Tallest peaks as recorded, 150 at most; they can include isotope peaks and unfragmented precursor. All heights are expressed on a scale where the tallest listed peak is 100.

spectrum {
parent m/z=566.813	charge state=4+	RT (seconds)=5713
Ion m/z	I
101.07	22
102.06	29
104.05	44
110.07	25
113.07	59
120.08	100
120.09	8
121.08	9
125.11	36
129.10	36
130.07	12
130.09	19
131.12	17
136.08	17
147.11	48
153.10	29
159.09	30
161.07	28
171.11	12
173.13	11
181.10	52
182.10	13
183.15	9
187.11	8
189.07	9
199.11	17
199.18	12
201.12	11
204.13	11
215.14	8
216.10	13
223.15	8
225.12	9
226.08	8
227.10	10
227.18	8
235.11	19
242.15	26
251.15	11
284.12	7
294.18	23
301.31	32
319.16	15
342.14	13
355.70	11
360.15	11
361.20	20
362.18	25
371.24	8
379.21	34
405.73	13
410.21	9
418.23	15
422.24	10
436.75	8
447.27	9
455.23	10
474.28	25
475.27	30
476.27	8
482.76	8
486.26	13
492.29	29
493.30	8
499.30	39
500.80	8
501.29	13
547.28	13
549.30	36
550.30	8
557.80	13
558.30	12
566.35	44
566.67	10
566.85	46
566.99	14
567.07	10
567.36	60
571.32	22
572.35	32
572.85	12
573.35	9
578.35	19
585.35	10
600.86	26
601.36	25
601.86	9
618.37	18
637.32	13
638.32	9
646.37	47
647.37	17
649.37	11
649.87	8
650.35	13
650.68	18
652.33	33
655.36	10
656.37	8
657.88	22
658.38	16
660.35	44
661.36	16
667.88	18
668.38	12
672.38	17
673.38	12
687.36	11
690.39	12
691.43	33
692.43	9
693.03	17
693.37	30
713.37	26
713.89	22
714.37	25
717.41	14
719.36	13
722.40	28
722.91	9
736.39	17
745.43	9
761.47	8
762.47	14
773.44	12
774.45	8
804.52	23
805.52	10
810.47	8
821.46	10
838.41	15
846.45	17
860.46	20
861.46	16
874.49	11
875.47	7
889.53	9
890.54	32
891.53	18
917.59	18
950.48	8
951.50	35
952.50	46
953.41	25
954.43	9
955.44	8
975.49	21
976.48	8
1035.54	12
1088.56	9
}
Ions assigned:
m/z 147.11: y1
m/z 422.24: y3
m/z 578.35: y4
m/z 691.43: y5
m/z 804.52: y6
m/z 917.59: y7
m/z 572.35: y9(2+)
m/z 600.86: y10(2+)
m/z 657.88: y11(2+)
m/z 722.40: y12(2+)
m/z 242.15: b2
m/z 379.21: b3
m/z 492.29: b4
m/z 690.39: b6
m/z 950.48: b8
m/z 129.10: y1-18
m/z 130.09: y1-17
m/z 649.37: y11-17(2+)
m/z 713.89: y12-17(2+)
m/z 225.12: b2-17
m/z 361.20: b3-18
m/z 362.18: b3-17
m/z 474.28: b4-18
m/z 475.27: b4-17
m/z 672.38: b6-18
m/z 101.07: a1
m/z 284.12: internal-GPE
m/z 102.06: immonium E
m/z 104.05: immonium M
m/z 110.07: immonium H
m/z 120.08: immonium F
m/z 121.08: immonium F+i
m/z 476.27: b4-17+i
m/z 493.30: b4+i
m/z 572.85: y9(2+)+i
m/z 573.35: y9(2+)+2i
m/z 601.36: y10(2+)+i
m/z 601.86: y10(2+)+2i
m/z 649.87: y11-17(2+)+i
m/z 658.38: y11(2+)+i
m/z 673.38: b6-18+i
m/z 692.43: y5+i
m/z 722.91: y12(2+)+i
m/z 805.52: y6+i
Rank 1: QLHIPTMENGPELILRFQK
Assignment confidence: 99%
Mods: none | Molecular formula: C102H166N28O28S | Backbone bonds with an ion: 14 of 18 | Source protein: Branched-chain-amino-acid aminotransferase, mitochondrial (Bcat2, O35855) | Protein positions: 357-375 | Order not fixed by the main ion series: Q1-L2, P5-T6, P11-E12, F17-Q18

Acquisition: Species sampled: Mus musculus. Recorded for this sample: strain: C57BL/10J; extract: SDS lysate, MED FASP LysC and trypsin digest. The digesting enzyme was trypsin. Fragment spectra were generated by HCD and measured on Q Exactive HF.